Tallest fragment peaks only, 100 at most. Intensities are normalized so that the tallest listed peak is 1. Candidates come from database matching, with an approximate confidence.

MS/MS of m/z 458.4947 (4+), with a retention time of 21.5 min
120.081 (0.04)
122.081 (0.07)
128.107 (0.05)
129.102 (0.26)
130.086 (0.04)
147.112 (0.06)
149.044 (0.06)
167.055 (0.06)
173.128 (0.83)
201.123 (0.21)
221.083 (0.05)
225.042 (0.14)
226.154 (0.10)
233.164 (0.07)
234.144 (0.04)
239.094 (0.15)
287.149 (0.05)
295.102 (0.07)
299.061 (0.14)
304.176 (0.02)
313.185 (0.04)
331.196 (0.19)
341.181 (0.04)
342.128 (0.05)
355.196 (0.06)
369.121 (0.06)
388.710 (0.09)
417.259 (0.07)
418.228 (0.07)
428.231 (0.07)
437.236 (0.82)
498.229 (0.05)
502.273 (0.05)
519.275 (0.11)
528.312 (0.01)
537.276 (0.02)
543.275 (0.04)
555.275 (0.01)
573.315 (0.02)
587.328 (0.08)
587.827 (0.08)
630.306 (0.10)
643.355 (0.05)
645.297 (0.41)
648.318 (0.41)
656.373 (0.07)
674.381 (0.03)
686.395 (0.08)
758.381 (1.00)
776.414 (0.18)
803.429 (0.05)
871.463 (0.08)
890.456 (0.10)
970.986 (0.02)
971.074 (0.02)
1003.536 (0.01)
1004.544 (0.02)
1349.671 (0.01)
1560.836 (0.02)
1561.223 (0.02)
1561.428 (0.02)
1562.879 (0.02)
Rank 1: SLIFRPEDPKETSPSK
Est. probability: 0.99
Formula: C81H131N21O27 | Calculated mass: 1829.9523 Da | Share of listed intensity explained: 55% | Bonds covered: 9 of 15 | Source protein: RNA recognition motif-containing protein (SS50377_11273, V6LVS4) | Position in protein: 543-558 | Taxon: Spironucleus salmonicida | Order not fixed by the main ion series: S1-L2, I3-D8
Fragment assignments: imm F (120.081); y1-H2O (129.102); y1-NH3 (130.086); y1 (147.112); a2 (173.128); b2 (201.123); PK internal (226.154); y2 (234.144); FR internal (304.176); y3-H2O (313.185); y3 (331.196); DPK internal (341.181); PED internal (342.128); PKE internal (355.196); y7 2+ (388.710); IFR internal (417.259); y4 (418.228); y8-H2O 2+ (428.231); y8 2+ (437.236); RPED internal (498.229); y5 (519.275); PKETS internal (543.275); y6-H2O (630.306); y6 (648.318); y7 (776.414)
Further peaks fit a co-eluting peptide: TVGLISEDKINGK (3+, m/z 458.59): y6 (674.381); y7 (803.429); y8 (890.456); y9 (1003.536)

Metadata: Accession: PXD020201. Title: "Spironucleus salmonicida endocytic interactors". Taxonomy: Spironucleus salmonicida. The study looks at the endocytic system of Giardia lamblia and related metamonads, including clathrin heavy chain (CHC) and light chain across lineages. For Spironucleus salmonicida, HA-tagged CHC interactors were identified by native (non-cross-linked) co-immunoprecipitation, with co-IPs from non-transgenic wild-type parasites as controls. Conditions of this sample: extract: native anti-HA co-immunoprecipitation eluate. The proteins had been digested by trypsin. Which instrument? Orbitrap Fusion Lumos.